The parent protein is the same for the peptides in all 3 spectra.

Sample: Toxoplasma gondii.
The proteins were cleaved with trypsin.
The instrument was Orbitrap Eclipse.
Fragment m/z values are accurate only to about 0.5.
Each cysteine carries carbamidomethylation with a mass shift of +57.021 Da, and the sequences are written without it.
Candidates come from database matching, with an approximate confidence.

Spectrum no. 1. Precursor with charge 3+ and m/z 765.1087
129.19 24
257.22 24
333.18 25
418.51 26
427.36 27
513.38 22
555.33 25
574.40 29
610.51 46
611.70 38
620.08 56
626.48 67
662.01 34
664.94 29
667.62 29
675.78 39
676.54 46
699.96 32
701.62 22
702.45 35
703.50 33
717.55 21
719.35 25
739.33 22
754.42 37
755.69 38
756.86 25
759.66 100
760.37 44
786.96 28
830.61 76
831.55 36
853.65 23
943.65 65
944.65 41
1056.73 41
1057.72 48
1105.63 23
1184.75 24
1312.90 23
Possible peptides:
1. VREQIKVQQQIIQQQLSAR, 99%
Fragment matches: b4++ = 257.22, y3 = 333.18, b7-H2O++ = 418.51, b7++ = 427.36, b4 = 513.38, b9++ = 555.33, y5 = 574.40, b10-H2O++ = 610.51, b5 = 626.48, b11++ = 675.78, y6 = 702.45, b6 = 754.42, y7 = 830.61, y7 M+1 = 831.55, b7 = 853.65, y8 = 943.65, y8 M+1 = 944.65, y9 = 1056.73, y10 = 1184.75, y11 = 1312.90

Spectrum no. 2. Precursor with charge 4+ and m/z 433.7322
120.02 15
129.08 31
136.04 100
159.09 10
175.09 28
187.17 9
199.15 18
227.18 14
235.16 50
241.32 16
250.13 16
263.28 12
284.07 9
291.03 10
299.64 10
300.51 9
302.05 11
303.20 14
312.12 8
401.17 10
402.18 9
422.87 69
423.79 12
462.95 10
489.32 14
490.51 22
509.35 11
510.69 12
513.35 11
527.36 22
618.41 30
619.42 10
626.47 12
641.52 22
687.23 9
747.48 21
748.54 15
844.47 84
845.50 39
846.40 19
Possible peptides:
1. YVPKDSVVPEEWKR, 99%
Fragment matches: imm. Y = 136.04, imm. W = 159.09, y1 = 175.09, a2 = 235.16, b2 = 263.28, y2 = 303.20, y6++ = 422.87, y3 = 489.32, y4 = 618.41, y4 M+1 = 619.42, y11++ = 687.23, y5 = 747.48, y6 = 844.47, y6 M+1 = 845.50

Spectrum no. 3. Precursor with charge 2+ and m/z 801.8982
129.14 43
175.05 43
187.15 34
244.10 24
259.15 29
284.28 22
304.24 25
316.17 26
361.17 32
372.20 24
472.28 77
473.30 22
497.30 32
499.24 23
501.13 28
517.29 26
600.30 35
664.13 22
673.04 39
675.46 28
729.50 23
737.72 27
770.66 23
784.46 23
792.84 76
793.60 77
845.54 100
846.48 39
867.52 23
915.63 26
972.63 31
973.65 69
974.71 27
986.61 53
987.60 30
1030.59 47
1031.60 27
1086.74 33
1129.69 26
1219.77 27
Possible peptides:
1. EEEELKGLLEEER, 99%
Fragment matches: y1 = 175.05, b2 = 259.15, y2 = 304.24, b4-H2O = 499.24, b4 = 517.29, y11-H2O++ = 664.13, y11++ = 673.04, y5 = 675.46, y12++ = 737.72, precursor-H2O++ = 792.84, y7 = 845.54, y7 M+1 = 846.48, y8 = 973.65, y8 M+1 = 974.71, y9 = 1086.74

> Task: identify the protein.
Alveolin domain containing intermediate filament IMC1 (ALV1, A0A125YFV7).

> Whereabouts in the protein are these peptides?
YVPKDSVVPEEWKR (214-227), EEEELKGLLEEER (246-258), VREQIKVQQQIIQQQLSAR (265-283).

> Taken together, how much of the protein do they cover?
The coverage comes to 46 of 609 residues, or 8%.